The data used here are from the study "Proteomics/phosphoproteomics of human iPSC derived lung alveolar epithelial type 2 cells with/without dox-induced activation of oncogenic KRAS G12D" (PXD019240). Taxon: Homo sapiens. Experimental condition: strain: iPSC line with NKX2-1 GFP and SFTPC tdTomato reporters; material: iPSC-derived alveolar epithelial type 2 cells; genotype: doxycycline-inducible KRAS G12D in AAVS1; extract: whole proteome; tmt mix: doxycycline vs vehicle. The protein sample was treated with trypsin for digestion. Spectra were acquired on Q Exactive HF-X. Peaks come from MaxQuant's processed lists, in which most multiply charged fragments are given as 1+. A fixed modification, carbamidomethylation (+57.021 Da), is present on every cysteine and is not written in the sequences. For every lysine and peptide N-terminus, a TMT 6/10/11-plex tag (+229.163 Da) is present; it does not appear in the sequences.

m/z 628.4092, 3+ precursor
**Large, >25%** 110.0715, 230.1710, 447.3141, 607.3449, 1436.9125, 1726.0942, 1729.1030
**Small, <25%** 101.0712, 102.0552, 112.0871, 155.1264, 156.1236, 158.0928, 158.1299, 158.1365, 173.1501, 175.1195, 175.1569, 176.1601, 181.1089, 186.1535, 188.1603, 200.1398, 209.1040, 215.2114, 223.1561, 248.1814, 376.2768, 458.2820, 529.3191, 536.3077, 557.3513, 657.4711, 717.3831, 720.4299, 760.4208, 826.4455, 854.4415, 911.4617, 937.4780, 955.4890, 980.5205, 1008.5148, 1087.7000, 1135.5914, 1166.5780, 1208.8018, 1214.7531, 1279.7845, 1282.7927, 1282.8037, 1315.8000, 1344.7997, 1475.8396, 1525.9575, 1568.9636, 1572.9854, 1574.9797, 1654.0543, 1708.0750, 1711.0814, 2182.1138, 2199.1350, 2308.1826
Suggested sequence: TKYKLDAK
Match confidence: 90%
Other candidates: none close
Calculated mass: 1882.2063 Da | Mass error: -0.3 ppm | Intensity explained: 23% | Cleavages seen: 3 of 7 | Stretches of unproven order: T1-K4, L5-D6
Peak assignments:
intact tag 230.1710
b6 1436.9125
y2 447.3141
y1 376.2768
b4 1208.8018